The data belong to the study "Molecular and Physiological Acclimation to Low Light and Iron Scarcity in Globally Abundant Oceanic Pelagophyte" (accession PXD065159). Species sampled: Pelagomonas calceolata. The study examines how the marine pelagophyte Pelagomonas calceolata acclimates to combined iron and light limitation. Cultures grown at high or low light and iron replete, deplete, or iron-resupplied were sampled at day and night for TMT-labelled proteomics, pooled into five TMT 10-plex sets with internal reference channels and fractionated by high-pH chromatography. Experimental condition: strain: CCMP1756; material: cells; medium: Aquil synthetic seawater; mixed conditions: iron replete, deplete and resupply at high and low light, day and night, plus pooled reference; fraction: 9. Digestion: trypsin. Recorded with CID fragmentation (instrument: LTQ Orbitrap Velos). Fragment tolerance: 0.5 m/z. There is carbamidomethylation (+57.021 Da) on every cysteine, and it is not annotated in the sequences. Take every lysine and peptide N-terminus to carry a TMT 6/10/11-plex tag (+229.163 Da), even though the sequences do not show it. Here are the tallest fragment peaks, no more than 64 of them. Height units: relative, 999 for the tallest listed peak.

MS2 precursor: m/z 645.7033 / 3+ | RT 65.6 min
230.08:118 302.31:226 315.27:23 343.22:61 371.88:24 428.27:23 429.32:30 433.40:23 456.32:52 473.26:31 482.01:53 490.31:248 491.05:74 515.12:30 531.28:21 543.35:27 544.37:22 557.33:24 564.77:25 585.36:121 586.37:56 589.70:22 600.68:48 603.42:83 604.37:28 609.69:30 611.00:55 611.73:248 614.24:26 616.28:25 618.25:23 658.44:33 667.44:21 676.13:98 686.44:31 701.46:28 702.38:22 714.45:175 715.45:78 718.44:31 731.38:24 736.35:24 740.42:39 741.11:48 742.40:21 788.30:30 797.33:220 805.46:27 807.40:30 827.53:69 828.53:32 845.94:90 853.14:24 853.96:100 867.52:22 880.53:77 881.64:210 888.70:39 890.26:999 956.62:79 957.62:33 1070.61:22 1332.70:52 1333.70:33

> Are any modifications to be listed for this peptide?
No modifications to list.

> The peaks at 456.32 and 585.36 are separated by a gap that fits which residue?
Spacing 129.04 -> glutamate (E), residue mass 129.04.

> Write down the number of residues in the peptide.
Its length is 12 residues.

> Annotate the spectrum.
603.42	y_3 +KAR
302.31	y_3(2+)
718.44	y_4 +D
490.31	y_6(2+) +NF
611.73	y_8(2+) +LE
676.13	y_9(2+) +E
740.42	y_10(2+) +E
797.33	y_11(2+) +L
343.22	b_1 +L
456.32	b_2 +L
585.36	b_3 +E
714.45	b_4 +E
827.53	b_5 +L
956.62	b_6 +E
1070.61	b_7 +N
1332.70	b_9 +FD
845.94	b_10(2+) +K
701.46	y_4-NH3
315.27	a_1
428.27	a_2
557.33	a_3
686.44	a_4
604.37	y_3+i
715.45	b_4+i
828.53	b_5+i
957.62	b_6+i

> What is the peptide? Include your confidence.
LLEELENFDKAR
Match probability: 99%

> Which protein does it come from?
UBC core domain-containing protein (PCAL00307_LOCUS346, A0A7S3ZJ83), residues 79 to 90.

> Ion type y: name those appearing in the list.
y3, y4, y6, y8, y9, y10 and y11.

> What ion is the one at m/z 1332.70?
That peak, m/z 1332.70, is b_9: the first 9 residues (LLEELENFD), charge 1+.

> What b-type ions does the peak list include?
b1, b2, b3, b4, b5, b6, b7, b9 and b10.